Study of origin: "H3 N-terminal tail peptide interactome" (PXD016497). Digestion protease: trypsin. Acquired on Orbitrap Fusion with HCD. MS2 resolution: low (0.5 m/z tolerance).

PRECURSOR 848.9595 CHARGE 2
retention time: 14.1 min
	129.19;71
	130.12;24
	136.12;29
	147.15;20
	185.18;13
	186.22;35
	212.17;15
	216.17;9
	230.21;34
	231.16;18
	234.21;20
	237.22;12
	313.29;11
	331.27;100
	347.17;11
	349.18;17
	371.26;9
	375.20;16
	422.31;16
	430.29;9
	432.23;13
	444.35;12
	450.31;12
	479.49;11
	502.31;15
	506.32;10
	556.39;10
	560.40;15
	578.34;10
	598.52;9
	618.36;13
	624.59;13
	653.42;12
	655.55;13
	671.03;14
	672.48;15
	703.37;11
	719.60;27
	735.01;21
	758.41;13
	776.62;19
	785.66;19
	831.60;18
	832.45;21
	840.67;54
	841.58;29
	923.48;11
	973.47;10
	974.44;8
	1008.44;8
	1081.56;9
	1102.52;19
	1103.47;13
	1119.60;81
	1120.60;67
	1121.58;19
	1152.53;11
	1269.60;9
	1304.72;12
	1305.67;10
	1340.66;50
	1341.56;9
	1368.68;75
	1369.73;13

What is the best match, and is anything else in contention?
GATYGKPVNHGINQLK
Estimated confidence: very high, 99%

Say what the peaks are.
m/z 147.15: y1
m/z 502.31: y4
m/z 672.48: y6
m/z 923.48: y8
m/z 1119.60: y10
m/z 624.59: y11^2
m/z 1304.72: y12
m/z 129.19: b2
m/z 230.21: b3
m/z 450.31: b5
m/z 578.34: b6
m/z 719.60: b14^2
m/z 371.26: y3-17
m/z 212.17: b3-18
m/z 375.20: b4-18
m/z 432.23: b5-18
m/z 1008.44: b10-17
m/z 422.31: a5
m/z 560.40: b6-18 or y10^2
m/z 598.52: b12^2 or y5-17
m/z 655.55: b13^2 or y6-17
m/z 136.12: imm Y
m/z 1120.60: y10 M+1
m/z 1305.67: y12 M+1

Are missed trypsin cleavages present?
There are none.

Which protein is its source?
Ribosomal protein L15 (rpl15.L, Q7ZWZ7), residues 78 to 93 (other genes whose proteins hold it: 1).